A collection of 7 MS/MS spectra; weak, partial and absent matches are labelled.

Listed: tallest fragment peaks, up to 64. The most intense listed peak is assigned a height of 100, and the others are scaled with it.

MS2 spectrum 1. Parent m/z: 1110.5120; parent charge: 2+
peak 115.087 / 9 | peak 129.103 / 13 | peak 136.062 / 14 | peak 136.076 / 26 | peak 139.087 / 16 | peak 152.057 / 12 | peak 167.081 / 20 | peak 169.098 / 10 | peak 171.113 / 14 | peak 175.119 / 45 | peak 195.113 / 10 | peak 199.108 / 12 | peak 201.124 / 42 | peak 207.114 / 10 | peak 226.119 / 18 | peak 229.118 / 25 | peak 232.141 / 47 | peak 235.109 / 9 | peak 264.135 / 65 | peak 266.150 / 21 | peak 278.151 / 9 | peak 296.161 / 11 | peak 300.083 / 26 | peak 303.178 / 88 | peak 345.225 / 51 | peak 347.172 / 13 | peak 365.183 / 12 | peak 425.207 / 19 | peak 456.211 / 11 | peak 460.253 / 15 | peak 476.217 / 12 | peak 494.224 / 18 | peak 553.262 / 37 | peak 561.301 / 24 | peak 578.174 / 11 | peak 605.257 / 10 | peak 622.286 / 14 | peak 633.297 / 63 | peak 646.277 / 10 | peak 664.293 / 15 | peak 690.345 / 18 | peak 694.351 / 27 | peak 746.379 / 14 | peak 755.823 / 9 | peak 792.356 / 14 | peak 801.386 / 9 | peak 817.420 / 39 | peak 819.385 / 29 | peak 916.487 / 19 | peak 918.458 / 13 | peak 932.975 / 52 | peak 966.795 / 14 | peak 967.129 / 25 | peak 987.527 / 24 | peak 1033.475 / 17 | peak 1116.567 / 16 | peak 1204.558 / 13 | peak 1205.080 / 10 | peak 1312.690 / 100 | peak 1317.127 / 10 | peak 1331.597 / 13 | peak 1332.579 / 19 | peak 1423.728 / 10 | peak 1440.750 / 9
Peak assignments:
175.12,y1
303.18,y2
633.30,y5
746.38,y6
817.42,y7
916.49,y8
987.53,y9
1116.57,y10
1312.69,y12
1440.75,y13
932.98,y17++
1423.73,y13-NH3
553.26,b6-H3PO4
278.15,int(PPT-H2O)
296.16,int(PPT)
425.21,int(PPTE)
456.21,int(PTEQ)
Sequence: TSS[Phospho]PPTEQPVEAVAISQDQR [low, 50%]; else T[Phospho]SSPPTEQPVEAVAISQDQR [very low, 30%]; else TS[Phospho]SPPTEQPVEAVAISQDQR [very low, 15%]
From protein: Rho GTPase activator (NCU10647, V5INW2)

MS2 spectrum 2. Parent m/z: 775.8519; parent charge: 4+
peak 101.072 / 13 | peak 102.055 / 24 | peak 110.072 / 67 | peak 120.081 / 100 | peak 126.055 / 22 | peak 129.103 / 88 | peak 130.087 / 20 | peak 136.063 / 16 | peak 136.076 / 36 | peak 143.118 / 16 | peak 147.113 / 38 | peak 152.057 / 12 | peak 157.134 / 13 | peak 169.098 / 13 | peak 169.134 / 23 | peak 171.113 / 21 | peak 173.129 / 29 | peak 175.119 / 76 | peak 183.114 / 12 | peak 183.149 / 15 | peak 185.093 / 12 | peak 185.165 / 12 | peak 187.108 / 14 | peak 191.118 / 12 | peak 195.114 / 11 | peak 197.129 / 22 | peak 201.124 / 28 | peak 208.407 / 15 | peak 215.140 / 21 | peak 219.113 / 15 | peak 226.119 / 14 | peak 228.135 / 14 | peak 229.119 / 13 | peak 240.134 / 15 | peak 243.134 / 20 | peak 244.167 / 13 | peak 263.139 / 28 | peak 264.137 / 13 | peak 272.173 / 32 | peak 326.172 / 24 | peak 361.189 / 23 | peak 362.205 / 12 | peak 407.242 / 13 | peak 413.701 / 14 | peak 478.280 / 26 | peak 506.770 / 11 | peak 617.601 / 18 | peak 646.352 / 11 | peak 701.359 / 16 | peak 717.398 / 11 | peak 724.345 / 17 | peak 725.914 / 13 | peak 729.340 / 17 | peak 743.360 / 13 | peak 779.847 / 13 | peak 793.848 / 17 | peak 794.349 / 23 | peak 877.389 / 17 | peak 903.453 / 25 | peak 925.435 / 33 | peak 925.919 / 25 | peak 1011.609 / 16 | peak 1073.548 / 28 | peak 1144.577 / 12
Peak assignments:
175.12,y1
219.11,y3++
724.35,y5
617.60,y15+++
243.13,b2
729.34,b7
779.85,y13-H3PO4++
925.44,y16-H3PO4++
215.14,a2
326.17,int(PVE)
102.06,imm. E
110.07,imm. H
120.08,imm. F
136.08,imm. Y
Sequence: IEGTVNDPVEVPPPS[Phospho]PSHGSYHWTFDR [moderate, 65%]; else IEGTVNDPVEVPPPSPS[Phospho]HGSYHWTFDR [very low, 15%]; else IEGTVNDPVEVPPPSPSHGS[Phospho]YHWTFDR [very low, 5%]
From protein: Succinate dehydrogenase [ubiquinone] cytochrome b small subunit, mitochondrial (B18P24.060, Q7SGY6)

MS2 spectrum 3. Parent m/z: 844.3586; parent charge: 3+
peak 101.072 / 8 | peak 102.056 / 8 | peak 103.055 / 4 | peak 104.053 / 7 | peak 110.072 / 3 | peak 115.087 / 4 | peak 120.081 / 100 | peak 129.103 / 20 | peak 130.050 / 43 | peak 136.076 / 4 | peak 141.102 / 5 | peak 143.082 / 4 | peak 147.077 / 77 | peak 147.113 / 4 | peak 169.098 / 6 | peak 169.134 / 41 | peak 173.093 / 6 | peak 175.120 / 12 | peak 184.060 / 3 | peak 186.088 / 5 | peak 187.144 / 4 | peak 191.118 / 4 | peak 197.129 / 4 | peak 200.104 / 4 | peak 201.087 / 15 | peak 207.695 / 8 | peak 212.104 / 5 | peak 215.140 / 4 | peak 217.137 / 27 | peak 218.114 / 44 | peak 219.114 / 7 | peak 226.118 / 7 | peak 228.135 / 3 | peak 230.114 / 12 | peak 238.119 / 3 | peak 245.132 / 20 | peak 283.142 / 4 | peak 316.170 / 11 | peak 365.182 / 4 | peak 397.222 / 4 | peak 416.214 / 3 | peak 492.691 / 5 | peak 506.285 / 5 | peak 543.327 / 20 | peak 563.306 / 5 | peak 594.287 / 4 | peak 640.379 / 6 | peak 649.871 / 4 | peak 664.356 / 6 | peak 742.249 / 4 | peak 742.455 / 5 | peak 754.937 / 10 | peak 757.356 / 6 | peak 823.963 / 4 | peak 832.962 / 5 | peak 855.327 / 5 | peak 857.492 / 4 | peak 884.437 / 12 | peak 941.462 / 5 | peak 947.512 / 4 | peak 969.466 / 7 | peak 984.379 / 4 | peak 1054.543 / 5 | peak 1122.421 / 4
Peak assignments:
147.11,y1
543.33,y5
742.46,y7
857.49,y8
245.13,b2
316.17,b3
129.10,y1-H2O
217.14,a2
101.07,imm. Q
102.06,imm. E
104.05,imm. M
Sequence: LMAATQEES[Phospho]DEEMEDAKPNGKK [low, 50%]; else LMAAT[Phospho]QEESDEEMEDAKPNGKK [low, 40%]
From protein: FK506-binding protein 4 (fkr-4, Q7SCN0)

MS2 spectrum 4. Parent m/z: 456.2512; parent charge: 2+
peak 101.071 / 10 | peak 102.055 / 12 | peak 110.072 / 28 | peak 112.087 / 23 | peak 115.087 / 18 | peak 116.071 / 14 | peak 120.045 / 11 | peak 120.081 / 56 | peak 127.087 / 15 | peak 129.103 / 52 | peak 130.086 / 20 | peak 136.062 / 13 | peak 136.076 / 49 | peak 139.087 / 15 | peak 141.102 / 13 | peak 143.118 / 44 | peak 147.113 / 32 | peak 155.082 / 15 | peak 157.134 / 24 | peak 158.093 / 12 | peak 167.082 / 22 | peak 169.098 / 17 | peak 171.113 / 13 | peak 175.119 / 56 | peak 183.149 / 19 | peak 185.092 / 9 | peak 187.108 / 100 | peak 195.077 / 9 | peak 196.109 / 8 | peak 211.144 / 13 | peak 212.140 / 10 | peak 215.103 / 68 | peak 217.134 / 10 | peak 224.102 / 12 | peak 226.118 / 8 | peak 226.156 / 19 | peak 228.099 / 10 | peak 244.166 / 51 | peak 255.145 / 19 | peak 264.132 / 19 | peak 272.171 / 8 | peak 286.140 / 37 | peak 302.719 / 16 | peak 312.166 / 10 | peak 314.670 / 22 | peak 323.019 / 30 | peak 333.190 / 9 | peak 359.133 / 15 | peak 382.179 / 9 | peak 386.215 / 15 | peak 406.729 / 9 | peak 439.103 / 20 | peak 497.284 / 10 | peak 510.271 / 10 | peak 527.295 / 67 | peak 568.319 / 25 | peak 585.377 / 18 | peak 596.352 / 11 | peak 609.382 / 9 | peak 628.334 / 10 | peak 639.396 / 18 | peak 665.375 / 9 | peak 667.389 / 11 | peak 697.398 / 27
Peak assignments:
175.12,y1
272.17,y2
527.30,y5
697.40,y7
215.10,b2
286.14,b3
158.09,y1-NH3
255.15,y2-NH3
312.17,y3-NH3
510.27,y5-NH3
187.11,a2
112.09,imm. R-NH3
Sequence: DVAVPTGPR [very high, 99%]
Mods: none
Theoretical neutral mass: 910.4872 Da
Share of listed intensity explained: 31%
Bond coverage: 5 of 8
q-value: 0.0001
From protein: Fatty acid synthase subunit alpha (cel-1, V5IMT9)

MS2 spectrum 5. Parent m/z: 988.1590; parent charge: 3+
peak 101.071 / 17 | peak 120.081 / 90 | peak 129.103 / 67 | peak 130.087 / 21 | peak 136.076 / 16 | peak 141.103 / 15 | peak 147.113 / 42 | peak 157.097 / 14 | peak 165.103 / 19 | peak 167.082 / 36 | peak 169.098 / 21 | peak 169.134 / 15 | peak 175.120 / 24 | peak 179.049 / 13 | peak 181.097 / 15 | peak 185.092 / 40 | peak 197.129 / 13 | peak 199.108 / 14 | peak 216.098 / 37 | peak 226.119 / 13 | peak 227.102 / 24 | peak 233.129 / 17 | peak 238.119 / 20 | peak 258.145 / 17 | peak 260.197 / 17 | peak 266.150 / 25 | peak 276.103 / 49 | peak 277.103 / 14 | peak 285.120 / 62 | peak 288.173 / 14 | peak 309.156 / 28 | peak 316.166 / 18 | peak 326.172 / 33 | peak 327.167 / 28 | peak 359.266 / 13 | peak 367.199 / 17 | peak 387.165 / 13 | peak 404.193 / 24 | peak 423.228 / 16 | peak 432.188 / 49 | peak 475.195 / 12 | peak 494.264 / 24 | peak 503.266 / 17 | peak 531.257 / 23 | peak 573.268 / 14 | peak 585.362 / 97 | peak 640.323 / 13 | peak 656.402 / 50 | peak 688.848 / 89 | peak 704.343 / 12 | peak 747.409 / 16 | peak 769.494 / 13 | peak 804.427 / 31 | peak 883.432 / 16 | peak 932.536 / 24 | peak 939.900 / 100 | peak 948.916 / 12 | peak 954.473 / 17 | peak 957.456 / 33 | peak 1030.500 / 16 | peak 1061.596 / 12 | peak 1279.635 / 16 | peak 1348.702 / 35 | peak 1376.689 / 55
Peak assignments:
147.11,y1
423.23,y3
494.26,y4
747.41,y7
804.43,y8
1279.64,y12
640.32,y12++
1376.69,y13
688.85,y13++
704.34,b6
1030.50,b9
129.10,y1-H2O
130.09,y1-NH3
258.15,y2-H2O
266.15,int(APP)
309.16,int(PTQ-H2O)
327.17,int(PTQ)
367.20,int(TAPP)
475.20,int(PS[Phospho]PL)
573.27,int(PPSYQ)
101.07,imm. Q
120.08,imm. F
136.08,imm. Y
Sequence: KTPS[Phospho]PLPTQPSVTTAPPSYQGPGVAFEK [moderate, 65%]; else KT[Phospho]PSPLPTQPSVTTAPPSYQGPGVAFEK [very low, 20%]
From protein: Glycogenin (gnn, V5ILS6)

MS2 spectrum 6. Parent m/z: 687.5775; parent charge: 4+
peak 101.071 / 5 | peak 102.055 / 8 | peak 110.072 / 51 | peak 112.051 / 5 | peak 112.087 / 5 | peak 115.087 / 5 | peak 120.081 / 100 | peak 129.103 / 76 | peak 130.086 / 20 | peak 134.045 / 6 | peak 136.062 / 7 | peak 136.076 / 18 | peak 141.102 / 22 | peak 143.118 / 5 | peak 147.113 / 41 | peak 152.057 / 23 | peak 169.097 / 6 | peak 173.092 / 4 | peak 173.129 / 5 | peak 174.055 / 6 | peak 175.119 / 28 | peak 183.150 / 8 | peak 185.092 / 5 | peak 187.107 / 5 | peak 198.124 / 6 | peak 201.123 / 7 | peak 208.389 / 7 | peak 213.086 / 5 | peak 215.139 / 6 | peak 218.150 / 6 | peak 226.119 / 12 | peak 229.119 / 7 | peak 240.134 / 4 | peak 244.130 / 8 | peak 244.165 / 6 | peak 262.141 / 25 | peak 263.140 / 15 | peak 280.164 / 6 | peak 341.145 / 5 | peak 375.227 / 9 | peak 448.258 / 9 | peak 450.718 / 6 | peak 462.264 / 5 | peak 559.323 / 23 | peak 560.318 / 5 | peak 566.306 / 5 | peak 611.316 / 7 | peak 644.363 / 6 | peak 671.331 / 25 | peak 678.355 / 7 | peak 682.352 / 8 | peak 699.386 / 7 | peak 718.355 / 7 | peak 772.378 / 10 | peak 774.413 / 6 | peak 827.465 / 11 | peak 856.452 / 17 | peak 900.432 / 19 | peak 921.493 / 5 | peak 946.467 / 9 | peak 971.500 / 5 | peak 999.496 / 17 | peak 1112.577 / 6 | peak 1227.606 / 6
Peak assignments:
175.12,y1
462.26,y4
559.32,y5
280.16,y5++
774.41,y7
921.49,y8
827.47,y15++
110.07,imm. H
112.09,imm. R-NH3
120.08,imm. F
Sequence: GDRDHSGTST[Phospho]PARPIPTFNTPSSLR [very low, 35%]; else GDRDHS[Phospho]GTSTPARPIPTFNTPSSLR [very low, 25%]; else GDRDHSGTS[Phospho]TPARPIPTFNTPSSLR [very low, 15%]; else GDRDHSGT[Phospho]STPARPIPTFNTPSSLR [very low, 10%]
From protein: Ropy-7 protein (ro-7, Q1K4V8)

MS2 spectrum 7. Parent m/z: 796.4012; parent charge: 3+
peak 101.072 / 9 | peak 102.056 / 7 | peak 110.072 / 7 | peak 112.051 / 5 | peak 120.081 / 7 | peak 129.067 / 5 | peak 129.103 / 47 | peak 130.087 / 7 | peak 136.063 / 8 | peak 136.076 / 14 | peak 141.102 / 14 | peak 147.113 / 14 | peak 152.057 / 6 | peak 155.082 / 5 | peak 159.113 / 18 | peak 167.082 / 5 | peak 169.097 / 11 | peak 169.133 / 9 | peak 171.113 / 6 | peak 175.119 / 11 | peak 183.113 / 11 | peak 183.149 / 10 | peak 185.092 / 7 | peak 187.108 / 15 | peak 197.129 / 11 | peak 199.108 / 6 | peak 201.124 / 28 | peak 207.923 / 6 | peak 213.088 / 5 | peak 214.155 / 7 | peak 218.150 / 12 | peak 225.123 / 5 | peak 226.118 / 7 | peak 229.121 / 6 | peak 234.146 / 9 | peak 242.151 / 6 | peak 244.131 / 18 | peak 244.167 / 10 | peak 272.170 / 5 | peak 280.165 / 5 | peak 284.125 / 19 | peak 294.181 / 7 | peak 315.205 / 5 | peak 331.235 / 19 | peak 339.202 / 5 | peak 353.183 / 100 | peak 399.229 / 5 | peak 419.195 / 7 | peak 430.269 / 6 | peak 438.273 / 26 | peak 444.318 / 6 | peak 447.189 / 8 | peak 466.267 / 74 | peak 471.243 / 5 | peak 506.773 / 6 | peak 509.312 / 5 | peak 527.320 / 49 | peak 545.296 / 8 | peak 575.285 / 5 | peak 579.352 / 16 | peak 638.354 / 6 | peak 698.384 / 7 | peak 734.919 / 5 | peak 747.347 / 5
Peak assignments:
147.11,y1
234.15,y2
430.27,y4
527.32,y5
229.12,b2
129.10,y1-H2O
130.09,y1-NH3
315.21,y3-H2O
509.31,y5-H2O
638.35,y6-NH3
102.06,a1
201.12,a2
101.07,imm. Q
136.08,imm. Y
Sequence: EVPADYKPPTAVSS[Phospho]PIQPPVSK [very low, 25%]; else EVPADYKPPTAVS[Phospho]SPIQPPVSK [very low, 25%]

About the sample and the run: The sample under study is from Neurospora crassa. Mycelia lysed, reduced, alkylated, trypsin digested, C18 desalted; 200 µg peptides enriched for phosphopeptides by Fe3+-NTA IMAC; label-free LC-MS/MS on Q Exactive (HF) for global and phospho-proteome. Proteins were cut into peptides with trypsin.